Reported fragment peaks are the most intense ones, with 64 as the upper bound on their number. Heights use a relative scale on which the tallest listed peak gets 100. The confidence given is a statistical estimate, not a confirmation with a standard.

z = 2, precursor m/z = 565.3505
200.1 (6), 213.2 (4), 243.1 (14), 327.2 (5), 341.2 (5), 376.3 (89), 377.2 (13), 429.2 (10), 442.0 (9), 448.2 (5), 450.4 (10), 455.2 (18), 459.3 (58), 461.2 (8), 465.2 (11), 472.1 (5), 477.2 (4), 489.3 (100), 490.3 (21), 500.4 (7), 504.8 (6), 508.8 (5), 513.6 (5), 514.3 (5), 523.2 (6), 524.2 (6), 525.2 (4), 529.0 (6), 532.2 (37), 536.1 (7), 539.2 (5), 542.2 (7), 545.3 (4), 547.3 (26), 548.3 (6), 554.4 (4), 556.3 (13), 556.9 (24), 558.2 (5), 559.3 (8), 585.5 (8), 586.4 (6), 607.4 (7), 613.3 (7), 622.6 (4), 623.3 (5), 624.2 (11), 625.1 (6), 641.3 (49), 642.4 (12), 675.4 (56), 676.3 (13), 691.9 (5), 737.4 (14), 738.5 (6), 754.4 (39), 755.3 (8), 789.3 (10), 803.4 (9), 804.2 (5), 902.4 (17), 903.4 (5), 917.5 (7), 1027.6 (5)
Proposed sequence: LVNQWIK(+229.16)
Confidence in the match: 0.99
Monoisotopic mass: 1128.6858 Da
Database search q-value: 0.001
Protein match: DNA mismatch repair protein Msh2 (MSH2, P43246)
Taxon: Homo sapiens
Precursor neutral mass: 1128.686 Da
Assignments:
213.2	b2
327.2	b3
376.3	y1
377.2	y1 isotope
455.2	b4
459.3	y5^2+
489.3	y2
490.3	y2 isotope
508.8	y6^2+
556.3	prec-H2O^2+
613.3	a5
623.3	b5-H2O
624.2	b5-NH3
641.3	b5
642.4	b5 isotope
675.4	y3
676.3	y3 isotope
737.4	b6-NH3
738.5	b6-NH3 isotope
754.4	b6
755.3	b6 isotope
803.4	y4
917.5	y5

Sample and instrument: The sample comes from Homo sapiens. The sample: strain: SH-SY5Y; material: cell lysate; extract: streptavidin enrichment of probe-labelled proteins. Protease used: trypsin. MS instrument: Orbitrap Fusion Lumos | fragmentation: CID. Expect fragment mass errors of up to 0.5 m/z.